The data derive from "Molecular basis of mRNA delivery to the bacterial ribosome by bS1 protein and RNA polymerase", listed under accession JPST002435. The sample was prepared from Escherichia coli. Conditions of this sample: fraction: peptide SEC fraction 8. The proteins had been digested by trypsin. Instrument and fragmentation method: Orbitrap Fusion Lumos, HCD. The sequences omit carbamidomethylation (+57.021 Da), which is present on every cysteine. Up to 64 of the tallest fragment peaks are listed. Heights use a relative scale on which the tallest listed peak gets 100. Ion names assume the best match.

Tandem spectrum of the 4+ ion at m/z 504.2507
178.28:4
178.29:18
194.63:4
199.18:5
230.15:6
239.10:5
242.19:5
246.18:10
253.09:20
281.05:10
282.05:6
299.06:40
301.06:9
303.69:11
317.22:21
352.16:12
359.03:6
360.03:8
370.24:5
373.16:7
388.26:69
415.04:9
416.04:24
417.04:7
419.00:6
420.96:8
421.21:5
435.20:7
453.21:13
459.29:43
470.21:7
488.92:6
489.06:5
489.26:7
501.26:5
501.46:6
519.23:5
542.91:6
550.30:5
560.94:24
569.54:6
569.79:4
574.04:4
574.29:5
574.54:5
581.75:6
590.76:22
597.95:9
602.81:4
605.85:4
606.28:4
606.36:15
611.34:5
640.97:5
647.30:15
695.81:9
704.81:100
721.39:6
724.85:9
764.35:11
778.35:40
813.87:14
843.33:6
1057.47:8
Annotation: 246.18 y2+ | 317.22 y3+ | 388.26 y4+ | 194.63 y4++ | 459.29 y5+ | 230.15 y5++ | 606.36 y6+ | 303.69 y6++ | 721.39 y7+ | 724.85 y14++ | 253.09 b2+ | 352.16 b3+ | 453.21 b4+ | 590.76 b11++ | 647.30 b12++ | 704.81 b13++ | 470.21 b13+++ | 778.35 b14++ | 519.23 b14+++ | 813.87 b15++ | 542.91 b15+++ | 435.20 b4-H2O+ | 581.75 b11-H2O++ | 695.81 b13-H2O++
Possible sequences:
1. DHVTLGEM[Oxidation]HSGLDFAAAVK	0.99
PTMs: oxidation on M8
Elemental formula: C87H136N24O29S
Theoretical neutral mass: 2012.9626 Da
Backbone bonds with an ion: 11 of 18
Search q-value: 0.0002
From protein: Serine--tRNA ligase (serS, P0A8L3)
Protein positions: 138-156
Protein's organism: Escherichia coli
Observed mass: 2012.974 Da